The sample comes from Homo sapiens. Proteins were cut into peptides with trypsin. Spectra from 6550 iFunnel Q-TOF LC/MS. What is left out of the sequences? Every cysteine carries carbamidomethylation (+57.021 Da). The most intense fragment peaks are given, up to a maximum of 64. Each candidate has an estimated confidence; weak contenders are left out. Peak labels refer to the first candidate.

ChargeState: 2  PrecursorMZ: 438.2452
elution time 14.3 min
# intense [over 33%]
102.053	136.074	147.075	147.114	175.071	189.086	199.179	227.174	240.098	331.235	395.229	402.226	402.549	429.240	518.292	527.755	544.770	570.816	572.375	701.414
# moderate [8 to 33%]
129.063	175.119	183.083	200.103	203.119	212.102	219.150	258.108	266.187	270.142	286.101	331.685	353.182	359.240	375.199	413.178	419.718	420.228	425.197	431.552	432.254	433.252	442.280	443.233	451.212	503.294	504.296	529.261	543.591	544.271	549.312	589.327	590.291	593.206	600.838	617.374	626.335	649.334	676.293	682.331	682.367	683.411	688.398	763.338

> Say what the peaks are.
{"immonium E": 102.053, "a2": 147.075, "y1": 147.114, "b2": 175.071, "b3-H2O": 286.101, "y3": 331.235, "prec-H2O++": 429.240, "y5": 572.375, "y6-H2O": 683.411, "y6": 701.414}

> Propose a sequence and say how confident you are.
SSELQAIK
How sure: 0.95